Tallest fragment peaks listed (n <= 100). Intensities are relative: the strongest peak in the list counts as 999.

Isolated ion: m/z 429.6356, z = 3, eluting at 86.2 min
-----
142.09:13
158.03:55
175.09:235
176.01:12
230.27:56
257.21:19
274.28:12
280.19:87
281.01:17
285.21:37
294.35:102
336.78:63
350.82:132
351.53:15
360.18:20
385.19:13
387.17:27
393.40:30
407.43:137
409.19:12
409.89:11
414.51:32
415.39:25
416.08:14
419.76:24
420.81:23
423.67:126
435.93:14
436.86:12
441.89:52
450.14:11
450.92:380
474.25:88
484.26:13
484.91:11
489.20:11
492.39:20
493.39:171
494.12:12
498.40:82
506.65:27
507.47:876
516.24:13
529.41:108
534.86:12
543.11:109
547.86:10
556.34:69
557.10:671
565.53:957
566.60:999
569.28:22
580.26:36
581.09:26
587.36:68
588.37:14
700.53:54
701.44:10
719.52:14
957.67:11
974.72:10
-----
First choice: [TMT6plex]-K[TMT6plex]LLSLVR
ID confidence: 0.99
Modified residues: a TMT 6/10/11-plex tag on the N-terminus and a TMT 6/10/11-plex tag on K1
Calculated mass: 1285.8851 Da
Mass error: -0.1 ppm
Bond coverage: 4 of 6
Taxon: Paratrimastix pyriformis
Precursor neutral mass: 1285.885 Da
Order taken from the database: K1-L3
Labelled peaks: y1-NH3+ (158.03); y1+ (175.09); y5-H2O++ (285.21); y5++ or b1++ (294.35); y6++ or b2++ (350.82); y3+ (387.17); b3++ (407.43); parent-H2O+++ (423.67); b4-H2O++ (441.89); b4++ (450.92); y4+ (474.25); b5-H2O++ (498.40); b5++ (507.47); b6++ (557.10); y5-H2O+ (569.28)

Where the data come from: Derived from Paratrimastix pyriformis. Experimental condition: material: cells; tmt channels: differential centrifugation subcellular fractions (LOPIT). Proteolytic enzyme: trypsin. MS/MS on Orbitrap Fusion, fragmentation by CID. Fragment m/z values are accurate only to about 0.5.